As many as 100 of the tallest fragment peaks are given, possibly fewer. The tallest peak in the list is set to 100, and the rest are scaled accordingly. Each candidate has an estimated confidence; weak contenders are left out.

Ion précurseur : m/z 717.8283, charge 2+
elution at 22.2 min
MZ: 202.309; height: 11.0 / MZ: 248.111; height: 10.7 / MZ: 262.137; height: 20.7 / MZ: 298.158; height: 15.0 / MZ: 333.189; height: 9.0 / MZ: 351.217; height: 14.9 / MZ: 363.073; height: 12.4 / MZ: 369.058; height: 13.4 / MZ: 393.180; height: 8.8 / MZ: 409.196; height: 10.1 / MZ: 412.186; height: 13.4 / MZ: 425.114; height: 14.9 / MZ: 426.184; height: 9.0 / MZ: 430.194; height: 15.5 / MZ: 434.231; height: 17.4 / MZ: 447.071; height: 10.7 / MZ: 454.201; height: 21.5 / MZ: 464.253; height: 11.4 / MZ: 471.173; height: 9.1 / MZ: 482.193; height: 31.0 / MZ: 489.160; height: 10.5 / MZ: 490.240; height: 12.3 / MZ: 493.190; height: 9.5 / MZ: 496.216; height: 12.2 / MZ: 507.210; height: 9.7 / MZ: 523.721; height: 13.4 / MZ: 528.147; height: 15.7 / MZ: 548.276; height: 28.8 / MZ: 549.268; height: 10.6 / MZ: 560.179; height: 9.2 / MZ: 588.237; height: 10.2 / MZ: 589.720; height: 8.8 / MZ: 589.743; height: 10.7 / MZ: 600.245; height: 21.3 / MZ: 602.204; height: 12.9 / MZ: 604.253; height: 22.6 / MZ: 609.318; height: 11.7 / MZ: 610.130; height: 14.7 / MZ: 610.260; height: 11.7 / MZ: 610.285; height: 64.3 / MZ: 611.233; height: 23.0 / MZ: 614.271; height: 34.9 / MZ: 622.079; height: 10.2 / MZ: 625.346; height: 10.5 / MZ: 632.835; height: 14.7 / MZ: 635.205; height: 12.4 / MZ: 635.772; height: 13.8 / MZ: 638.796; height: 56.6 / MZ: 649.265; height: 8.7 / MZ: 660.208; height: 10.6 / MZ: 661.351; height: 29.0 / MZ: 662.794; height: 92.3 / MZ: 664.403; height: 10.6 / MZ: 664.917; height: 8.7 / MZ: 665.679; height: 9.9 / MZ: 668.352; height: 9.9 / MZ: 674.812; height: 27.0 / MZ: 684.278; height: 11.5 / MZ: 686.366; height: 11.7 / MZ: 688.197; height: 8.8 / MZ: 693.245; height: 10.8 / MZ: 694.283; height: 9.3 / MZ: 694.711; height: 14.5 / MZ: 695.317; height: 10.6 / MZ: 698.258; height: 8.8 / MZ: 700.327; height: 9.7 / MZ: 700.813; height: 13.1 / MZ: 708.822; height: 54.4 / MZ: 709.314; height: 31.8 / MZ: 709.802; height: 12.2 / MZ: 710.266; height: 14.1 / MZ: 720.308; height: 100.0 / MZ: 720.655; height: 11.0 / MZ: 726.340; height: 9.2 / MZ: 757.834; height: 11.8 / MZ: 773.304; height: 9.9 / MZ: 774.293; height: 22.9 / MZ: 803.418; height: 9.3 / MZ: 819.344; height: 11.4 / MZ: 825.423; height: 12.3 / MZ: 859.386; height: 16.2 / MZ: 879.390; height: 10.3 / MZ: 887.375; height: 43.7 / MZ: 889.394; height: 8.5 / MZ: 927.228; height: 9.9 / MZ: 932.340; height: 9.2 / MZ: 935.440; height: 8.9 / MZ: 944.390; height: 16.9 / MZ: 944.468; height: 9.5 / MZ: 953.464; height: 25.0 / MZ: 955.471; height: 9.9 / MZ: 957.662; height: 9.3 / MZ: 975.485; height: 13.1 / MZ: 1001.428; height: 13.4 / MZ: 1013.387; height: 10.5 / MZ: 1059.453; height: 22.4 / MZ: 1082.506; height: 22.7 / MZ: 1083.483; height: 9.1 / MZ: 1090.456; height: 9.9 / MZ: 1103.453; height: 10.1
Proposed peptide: SAGHEEYLNTWK
Reliability: 99%
PTMs: none | Precursor error: -10.8 ppm | Matched intensity: 32% | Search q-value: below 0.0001 | Order not shown by the fragments: S1-A2, W11-K12
What each peak is: 333.19 = y2, 434.23 = y3, 454.20 = a5, 482.19 = b5, 548.28 = y4, 610.29 = y9^2, 611.23 = b6, 635.77 = b11-18^2, 638.80 = y10^2, 661.35 = y5, 708.82 = precursor-18^2, 709.31 = precursor-17^2, 774.29 = b7, 859.39 = a8, 887.38 = b8, 935.44 = y7-18, 953.46 = y7, 1001.43 = b9, 1082.51 = y8

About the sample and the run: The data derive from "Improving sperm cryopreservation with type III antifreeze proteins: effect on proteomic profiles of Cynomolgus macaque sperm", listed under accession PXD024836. Recorded for this sample: organism: Macaca fascicularis; material: sperm. The proteins underwent trypsin digestion. The data come from timsTOF Pro.